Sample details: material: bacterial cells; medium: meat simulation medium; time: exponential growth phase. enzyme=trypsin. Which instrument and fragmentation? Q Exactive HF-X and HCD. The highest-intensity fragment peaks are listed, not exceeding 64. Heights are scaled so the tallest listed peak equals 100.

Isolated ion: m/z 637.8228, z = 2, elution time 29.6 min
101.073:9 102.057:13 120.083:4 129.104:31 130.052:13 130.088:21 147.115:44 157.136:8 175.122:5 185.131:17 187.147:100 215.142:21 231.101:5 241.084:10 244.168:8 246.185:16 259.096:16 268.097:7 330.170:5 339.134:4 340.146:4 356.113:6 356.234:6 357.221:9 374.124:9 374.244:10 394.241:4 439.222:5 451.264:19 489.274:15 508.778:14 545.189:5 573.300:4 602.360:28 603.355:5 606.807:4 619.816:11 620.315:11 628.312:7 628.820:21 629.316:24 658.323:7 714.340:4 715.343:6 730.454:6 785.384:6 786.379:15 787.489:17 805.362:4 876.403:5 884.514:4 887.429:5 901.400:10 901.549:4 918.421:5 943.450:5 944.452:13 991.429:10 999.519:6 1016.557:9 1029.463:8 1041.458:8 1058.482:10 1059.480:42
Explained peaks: 147.115 y1 +K | 246.185 y2 +V | 374.244 y3 +Q | 489.274 y4 +D | 602.360 y5 +L | 730.454 y6 +K | 394.241 y7^2 +G | 451.264 y8^2 +N | 1016.557 y9 +D | 508.778 y9^2 | 573.300 y10^2 +E | 130.052 b1 +[+27.9949]-T | 259.096 b2 +E | 374.124 b3 +D | 545.189 b5 +NG | 786.379 b7 +KL | 901.400 b8 +D | 1029.463 b9 +Q | 129.104 y1-H2O | 130.088 y1-NH3 | 356.234 y3-H2O | 357.221 y3-NH3 | 999.519 y9-NH3 | 241.084 b2-H2O | 356.113 b3-H2O | 102.057 a1 | 231.101 a2 | 628.820 precursor-H2O^2 | 629.316 precursor-NH3^2 | 101.073 immonium Q
Sequences that fit:
1. [+27.9949]-TEDNGKLDQVK (high)
Modifications: formylation on the N-terminus | Elemental formula: C52H87N15O22 | Calculated monoisotopic mass: 1273.6150 Da | Backbone bonds with an ion: 10 of 10 | Source protein: CsbD family protein (CKN69_06385, A0A2R8A3H7) | Organism: Carnobacterium divergens | Measured neutral mass: 1273.631 Da | Residues whose order the peaks leave open: none